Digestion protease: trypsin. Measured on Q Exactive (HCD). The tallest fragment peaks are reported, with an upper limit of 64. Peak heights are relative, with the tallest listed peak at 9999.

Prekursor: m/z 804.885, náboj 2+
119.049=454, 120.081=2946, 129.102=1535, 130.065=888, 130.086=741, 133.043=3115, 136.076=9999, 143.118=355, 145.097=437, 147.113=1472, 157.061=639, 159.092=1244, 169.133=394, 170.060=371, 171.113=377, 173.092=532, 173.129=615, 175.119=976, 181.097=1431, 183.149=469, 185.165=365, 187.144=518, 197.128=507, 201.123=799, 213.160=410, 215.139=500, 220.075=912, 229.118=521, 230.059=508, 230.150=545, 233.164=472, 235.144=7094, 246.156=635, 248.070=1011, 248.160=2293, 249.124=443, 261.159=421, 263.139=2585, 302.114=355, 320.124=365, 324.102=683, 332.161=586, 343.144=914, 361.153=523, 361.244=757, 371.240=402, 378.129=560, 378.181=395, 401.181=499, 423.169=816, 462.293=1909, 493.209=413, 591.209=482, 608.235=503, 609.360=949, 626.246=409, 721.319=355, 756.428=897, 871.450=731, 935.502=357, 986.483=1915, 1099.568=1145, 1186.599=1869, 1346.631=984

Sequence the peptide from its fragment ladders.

Taking the precursor at m/z 804.885 with its charge of 2+, we get a neutral mass of 1607.755 Da.

We read the y series from the C-terminus, starting from water plus a proton (19.018):
y1 147.113: +128.095 = K
y2 248.160: +101.047 = T
y3 361.244: +113.084 = L/I
y4 462.293: +101.049 = T
y5 609.360: +147.067 = F
y6 756.428: +147.068 = F
y7 871.450: +115.022 = D
y8 986.483: +115.033 = D
y9 1099.568: +113.085 = L/I
y10 1186.599: +87.031 = S
y11 1346.631: +160.032 = C(+57.02)
End of the y ladder to MH+: 262.13 = maybe V + Y; order not shown

b ladder, read from the N-terminal end, beginning with a proton (1.007):
b2 263.139: +262.132 = maybe V + Y; order not shown
b3 423.169: +160.030 = C(+57.02)

The steps fix {262.132}C[+57.0215]SLDDFFTLTK, where a mass stands for residues that they leave open. L is written for L/I.

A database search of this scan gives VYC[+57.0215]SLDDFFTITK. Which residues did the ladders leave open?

Gap 262.132 -> VY (262.132)
The peptide's calculated mass is 1607.754 Da.

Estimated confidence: 99%
Interpreted peaks: 136.076 -> imm(Y); 235.144 -> a2; 133.043 -> imm(C(cam)); 120.081 -> imm(F); 263.139 -> b2; 248.160 -> y2; 986.483 -> y8; 462.293 -> y4; 1186.599 -> y10; 129.102 -> y1-H2O; 147.113 -> y1; 1099.568 -> y9; 248.070 -> internal C[+57.0215]S; 1346.631 -> y11; 609.360 -> y5; 343.144 -> internal C[+57.0215]SL-H2O; 220.075 -> internal C[+57.0215]S-CO; 756.428 -> y6; 423.169 -> b3; 201.123 -> internal SL; 361.244 -> y3; 130.086 -> y1-NH3; 871.450 -> y7; 324.102 -> internal YC[+57.0215]; 173.129 -> internal SL-CO; 378.129 -> internal DDF; 230.150 -> y2-H2O; 361.153 -> internal C[+57.0215]SL; 229.118 -> internal LD; 187.144 -> internal TI-CO; 230.059 -> internal C[+57.0215]S-H2O; 197.128 -> internal TI-H2O; 215.139 -> internal TI; 249.124 -> internal FT